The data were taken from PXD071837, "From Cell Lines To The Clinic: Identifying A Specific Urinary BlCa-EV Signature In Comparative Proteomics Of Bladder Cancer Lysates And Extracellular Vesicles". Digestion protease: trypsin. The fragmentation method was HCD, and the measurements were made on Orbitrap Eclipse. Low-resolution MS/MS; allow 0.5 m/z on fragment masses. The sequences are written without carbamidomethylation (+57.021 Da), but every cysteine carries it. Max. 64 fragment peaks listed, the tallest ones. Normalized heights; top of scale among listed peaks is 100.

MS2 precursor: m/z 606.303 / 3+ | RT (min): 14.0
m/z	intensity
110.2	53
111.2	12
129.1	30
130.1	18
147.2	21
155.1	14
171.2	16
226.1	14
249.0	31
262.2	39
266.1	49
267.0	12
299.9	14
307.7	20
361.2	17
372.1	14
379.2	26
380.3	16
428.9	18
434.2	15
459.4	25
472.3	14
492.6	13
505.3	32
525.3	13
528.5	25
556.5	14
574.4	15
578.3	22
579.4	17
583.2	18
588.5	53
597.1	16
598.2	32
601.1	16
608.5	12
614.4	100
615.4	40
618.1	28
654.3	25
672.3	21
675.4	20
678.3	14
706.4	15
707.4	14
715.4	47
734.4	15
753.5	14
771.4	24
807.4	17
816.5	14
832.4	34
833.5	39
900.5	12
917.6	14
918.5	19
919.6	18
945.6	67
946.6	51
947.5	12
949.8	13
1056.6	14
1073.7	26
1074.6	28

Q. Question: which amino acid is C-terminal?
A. Lysine, symbol K.

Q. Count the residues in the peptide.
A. Peptide length = 16 residues.

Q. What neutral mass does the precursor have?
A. Result 1815.887 Da; calc: (m/z − 1.00728) × 3.

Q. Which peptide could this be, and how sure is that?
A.
1. EKDEVAVETTTPQQNK, probability 99%

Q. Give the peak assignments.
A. {"y5": 614.4, "y6": 715.4, "y5+i": 615.4, "y1-H2O": 129.1, "b6-H2O": 654.3, "y8²⁺": 459.4, "b7": 771.4, "b6": 672.3, "y1": 147.2, "y5²⁺": 307.7, "b5-H2O": 583.2, "y7": 816.5, "y3-NH3": 372.1, "y8": 917.6, "b7-H2O": 753.5, "b8": 900.5}

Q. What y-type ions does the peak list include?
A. y1, y5, y6, y7 and y8.

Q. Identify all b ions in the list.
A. b6, b7 and b8.

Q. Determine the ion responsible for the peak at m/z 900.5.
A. m/z: 900.5 | Ion: b8 | Description: the first 8 residues (EKDEVAVE), charge 1+

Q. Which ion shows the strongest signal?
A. The peak at m/z 614.4 comes from y5, that is, the last 5 residues (PQQNK), charge 1+.